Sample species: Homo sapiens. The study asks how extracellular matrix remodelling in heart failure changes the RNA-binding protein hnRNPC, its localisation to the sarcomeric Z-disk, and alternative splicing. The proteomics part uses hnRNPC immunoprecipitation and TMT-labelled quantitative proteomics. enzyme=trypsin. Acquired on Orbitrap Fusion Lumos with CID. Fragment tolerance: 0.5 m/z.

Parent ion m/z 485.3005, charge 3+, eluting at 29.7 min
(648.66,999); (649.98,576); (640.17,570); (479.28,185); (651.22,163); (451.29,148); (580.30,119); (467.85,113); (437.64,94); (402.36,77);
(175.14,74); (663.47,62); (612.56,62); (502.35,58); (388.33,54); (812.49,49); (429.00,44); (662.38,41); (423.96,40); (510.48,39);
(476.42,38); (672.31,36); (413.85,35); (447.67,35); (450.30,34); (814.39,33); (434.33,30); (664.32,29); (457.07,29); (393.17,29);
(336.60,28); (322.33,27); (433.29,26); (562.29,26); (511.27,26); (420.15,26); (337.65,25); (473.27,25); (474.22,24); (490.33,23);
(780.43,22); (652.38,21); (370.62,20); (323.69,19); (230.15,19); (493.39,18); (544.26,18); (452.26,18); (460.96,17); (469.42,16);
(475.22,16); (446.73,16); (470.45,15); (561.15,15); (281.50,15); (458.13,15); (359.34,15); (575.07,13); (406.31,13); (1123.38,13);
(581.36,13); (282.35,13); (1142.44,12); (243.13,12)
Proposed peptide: (+304.21)-KQLEAEK(+304.21)
Est. probability: 55%
Alternatives: K(+304.21)QLEAEK(+304.21) - 35%
Too few site-determining ions to place the modification firmly.
Taxon: Homo sapiens
Assigned peaks (best match):
(648.66,999) = n/a; (649.98,576) = n/a; (640.17,570) = n/a; (479.28,185) = precursor-18(3+); (651.22,163) = n/a; (451.29,148) = y1; (580.30,119) = y2; (467.85,113) = n/a; (437.64,94) = b5(2+); (402.36,77) = b4(2+);
(175.14,74) = n/a; (663.47,62) = n/a; (612.56,62) = n/a; (502.35,58) = n/a; (388.33,54) = n/a; (812.49,49) = n/a; (429.00,44) = n/a; (662.38,41) = n/a; (423.96,40) = n/a; (510.48,39) = n/a;
(476.42,38) = n/a; (672.31,36) = n/a; (413.85,35) = n/a; (447.67,35) = n/a; (450.30,34) = n/a; (814.39,33) = n/a; (434.33,30) = y1-17; (664.32,29) = n/a; (457.07,29) = n/a; (393.17,29) = n/a;
(336.60,28) = n/a; (322.33,27) = n/a; (433.29,26) = n/a; (562.29,26) = y2-18; (511.27,26) = n/a; (420.15,26) = n/a; (337.65,25) = n/a; (473.27,25) = n/a; (474.22,24) = n/a; (490.33,23) = n/a;
(780.43,22) = y4; (652.38,21) = n/a; (370.62,20) = n/a; (323.69,19) = n/a; (230.15,19) = n/a; (493.39,18) = n/a; (544.26,18) = n/a; (452.26,18) = y1 13C; (460.96,17) = n/a; (469.42,16) = n/a;
(475.22,16) = n/a; (446.73,16) = n/a; (470.45,15) = n/a; (561.15,15) = n/a; (281.50,15) = n/a; (458.13,15) = n/a; (359.34,15) = n/a; (575.07,13) = n/a; (406.31,13) = n/a; (1123.38,13) = n/a;
(581.36,13) = y2 13C; (282.35,13) = n/a; (1142.44,12) = n/a; (243.13,12) = n/a